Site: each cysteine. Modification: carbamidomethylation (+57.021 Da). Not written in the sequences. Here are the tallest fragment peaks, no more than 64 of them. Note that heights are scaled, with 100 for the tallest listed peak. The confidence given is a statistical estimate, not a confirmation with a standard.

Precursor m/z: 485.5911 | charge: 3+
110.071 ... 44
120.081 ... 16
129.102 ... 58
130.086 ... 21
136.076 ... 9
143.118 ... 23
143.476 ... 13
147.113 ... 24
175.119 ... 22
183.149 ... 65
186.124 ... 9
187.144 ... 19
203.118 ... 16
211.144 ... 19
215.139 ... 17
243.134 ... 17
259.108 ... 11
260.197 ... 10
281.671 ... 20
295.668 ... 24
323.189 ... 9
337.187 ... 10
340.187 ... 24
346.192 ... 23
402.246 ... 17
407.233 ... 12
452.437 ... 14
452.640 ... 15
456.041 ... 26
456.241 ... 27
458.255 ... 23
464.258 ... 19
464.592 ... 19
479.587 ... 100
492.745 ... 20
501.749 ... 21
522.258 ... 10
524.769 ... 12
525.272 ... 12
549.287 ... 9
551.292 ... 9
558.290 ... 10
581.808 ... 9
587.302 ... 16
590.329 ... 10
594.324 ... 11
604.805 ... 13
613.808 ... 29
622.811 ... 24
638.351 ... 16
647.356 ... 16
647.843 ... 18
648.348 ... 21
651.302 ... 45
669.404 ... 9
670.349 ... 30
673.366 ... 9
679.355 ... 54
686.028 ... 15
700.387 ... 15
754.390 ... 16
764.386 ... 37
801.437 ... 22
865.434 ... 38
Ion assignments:
mz,ion
147.113,y1 +K
260.197,y2 +I
407.233,y3 +M[Oxidation]
522.258,y4 +D
651.302,y5 +E
764.386,y6 +I
865.434,y7 +T
501.749,y8 2+ +H
558.290,y9 2+ +I
622.811,y10 2+ +E
679.355,y11 2+ +L
211.144,b2 +PL
340.187,b3 +E
590.329,b5 +IH
295.668,b5 2+
346.192,b6 2+ +T
524.769,b9 2+ +IED
129.102,y1-H2O
130.086,y1-NH3
587.302,y5-CH4SO
700.387,y6-CH4SO
801.437,y7-CH4SO
492.745,y8-H2O 2+
549.287,y9-H2O 2+
613.808,y10-H2O 2+
647.356,y11-CH4SO 2+
670.349,y11-H2O 2+
673.366,b6-H2O
337.187,b6-H2O 2+
458.255,b8-H2O 2+
183.149,a2
464.258,parent-CH4SO 3+
479.587,parent-H2O 3+
187.144,TI-CO internal
215.139,TI internal
243.134,LE internal
110.071,immonium H
464.592,parent-CH4SO 3+ isotope
525.272,b9 2+ isotope
Leading candidate: PLEIHTIEDM[Oxidation]IK
Confidence in the match: confident, 99%
Molecular formula: C64H107N15O21S | Precursor error: +1.9 ppm | Protein match: Condensin complex subunit dpy-26 (dpy-26, G5EGE9) | Protein positions: 78-89 | Taxon: Caenorhabditis elegans | Neutral mass: 1453.751 Da | Order taken from the database: none

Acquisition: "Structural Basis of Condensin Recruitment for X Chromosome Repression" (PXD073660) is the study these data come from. Species sampled: Caenorhabditis elegans. The proteins had been digested by trypsin. Tandem mass spectra were obtained on Orbitrap Ascend.